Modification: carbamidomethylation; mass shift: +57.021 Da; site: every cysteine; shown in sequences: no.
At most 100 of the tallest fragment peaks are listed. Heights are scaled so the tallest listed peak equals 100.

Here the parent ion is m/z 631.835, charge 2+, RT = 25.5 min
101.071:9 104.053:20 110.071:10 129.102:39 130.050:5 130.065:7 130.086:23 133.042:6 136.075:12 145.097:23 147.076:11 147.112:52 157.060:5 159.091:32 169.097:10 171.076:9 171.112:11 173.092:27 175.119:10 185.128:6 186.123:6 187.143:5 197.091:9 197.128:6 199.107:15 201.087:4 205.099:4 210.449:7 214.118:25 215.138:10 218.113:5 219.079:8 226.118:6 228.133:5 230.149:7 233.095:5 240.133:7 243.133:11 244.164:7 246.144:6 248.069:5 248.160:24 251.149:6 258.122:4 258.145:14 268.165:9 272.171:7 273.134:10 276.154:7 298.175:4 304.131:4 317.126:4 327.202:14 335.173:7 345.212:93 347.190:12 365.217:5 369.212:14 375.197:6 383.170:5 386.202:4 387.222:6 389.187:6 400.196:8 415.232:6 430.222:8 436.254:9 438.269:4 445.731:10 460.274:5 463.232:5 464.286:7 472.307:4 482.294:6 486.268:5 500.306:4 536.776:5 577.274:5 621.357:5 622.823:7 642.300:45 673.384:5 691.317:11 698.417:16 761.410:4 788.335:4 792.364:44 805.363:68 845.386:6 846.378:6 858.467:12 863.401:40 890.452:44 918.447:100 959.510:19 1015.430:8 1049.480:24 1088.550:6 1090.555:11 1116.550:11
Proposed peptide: ICRPDYIPTK
Confidence in the match: very high
Chemical formula: C56H91N15O16S; Monoisotopic mass: 1261.6489 Da; Backbone bonds with an ion: 6 of 9; From protein: Guanine nucleotide-binding protein subunit alpha-12-like (LOC116298423, A0A6P8I5V9); Order taken from the database: I1-R3, P4-D5
Peak annotations: 918.447 [b7], 345.212 [y3], 805.363 [b6], 147.112 [y1], 642.300 [b5], 890.452 [a7], 129.102 [y1-18], 248.160 [y2], 130.086 [y1-17], 327.202 [y3-18], 136.075 [imm(Y)], 1116.550 [b9], 430.222 [b3], 230.149 [y2-18], 622.823 [precursor-18^2], 133.042 [imm(C(cam))], 1088.550 [a9], 486.268 [y8-18^2], 621.357 [y5], 788.335 [b6-17]
Likely co-fragmented peptide: VNWATNNQGMK, 2+, precursor 631.80. Ions: 214.118 [b2], 335.173 [y3], 400.196 [b3], 463.232 [y4], 577.274 [y5], 691.317 [y6], 792.364 [y7], 863.401 [y8], 1049.480 [y9]

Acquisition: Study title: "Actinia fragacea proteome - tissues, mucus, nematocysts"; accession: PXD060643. Taxonomy: Actinia fragacea. Recorded for this sample: material: nematocysts; extract: SDT buffer protein extract, trypsin digest. Proteins were subjected to digestion with trypsin. Instrument used: Q Exactive HF.